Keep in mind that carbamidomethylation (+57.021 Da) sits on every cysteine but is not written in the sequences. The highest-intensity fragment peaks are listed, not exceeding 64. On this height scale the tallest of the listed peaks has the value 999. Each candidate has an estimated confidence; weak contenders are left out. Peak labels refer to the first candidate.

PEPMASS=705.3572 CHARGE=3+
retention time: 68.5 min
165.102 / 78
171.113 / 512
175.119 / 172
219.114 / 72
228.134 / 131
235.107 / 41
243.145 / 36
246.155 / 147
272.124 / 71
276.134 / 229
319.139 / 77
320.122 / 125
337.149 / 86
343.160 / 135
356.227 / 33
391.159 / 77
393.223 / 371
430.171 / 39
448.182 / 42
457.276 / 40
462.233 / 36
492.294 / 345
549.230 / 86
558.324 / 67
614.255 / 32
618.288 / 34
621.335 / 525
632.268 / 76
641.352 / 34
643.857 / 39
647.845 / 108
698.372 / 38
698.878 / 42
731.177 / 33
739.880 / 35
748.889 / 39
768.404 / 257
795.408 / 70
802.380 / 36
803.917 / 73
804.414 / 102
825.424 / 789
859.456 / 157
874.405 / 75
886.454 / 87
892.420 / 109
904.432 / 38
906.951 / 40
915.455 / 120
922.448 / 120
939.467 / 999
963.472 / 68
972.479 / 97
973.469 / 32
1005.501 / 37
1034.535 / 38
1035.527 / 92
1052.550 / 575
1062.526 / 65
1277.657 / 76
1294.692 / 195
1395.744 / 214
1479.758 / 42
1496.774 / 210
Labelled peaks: b2 at 171.113, y1 at 175.119, FA internal at 219.114, b3 at 228.134, y2 at 246.155, VGD internal at 272.124, FQ internal at 276.134, NGF internal at 319.139, GDF internal at 320.122, b4 at 343.160, K(+114.04)L internal at 356.227, DFQ internal at 391.159, y3 at 393.223, GDFQ internal at 448.182, TK(+114.04)L internal at 457.276, y4 at 492.294, TTK(+114.04)L internal at 558.324, b6 at 618.288, y5 at 621.335, y10++ at 647.845, y11++ at 698.372, y11++ isotope at 698.878, y12++ at 748.889, y6 at 768.404, b8-H2O at 802.380, y13-H2O++ at 803.917, y13-NH3++ at 804.414, y7 at 825.424, y14++ at 886.454, y8-NH3 at 922.448, y8 at 939.467, y16-H2O++ at 963.472, y16++ at 972.479, y9-H2O at 1034.535, y9-NH3 at 1035.527, y9 at 1052.550, b9 at 1062.526, y10-NH3 at 1277.657, y10 at 1294.692, y11 at 1395.744, y12-NH3 at 1479.758, y12 at 1496.774
Leading candidate: AVGDFQTTK(+114.04)LNGFEVFAR
Chance of being right: 99%
Mass error: -4.5 ppm; Explained intensity: 85%; Source protein: Integrin alpha-V (Itgav, P43406); Order taken from the database: A1-V2, F5-Q6

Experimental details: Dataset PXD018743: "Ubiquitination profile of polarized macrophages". Organism(s): Mus musculus. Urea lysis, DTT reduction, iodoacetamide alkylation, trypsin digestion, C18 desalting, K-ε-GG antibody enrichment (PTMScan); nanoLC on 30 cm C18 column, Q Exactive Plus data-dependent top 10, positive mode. Sample details: material: macrophages; treatment: vehicle (PBS); extract: K-ε-GG ubiquitin remnant peptide enrichment. The digesting enzyme was trypsin. The spectra were recorded with HCD fragmentation.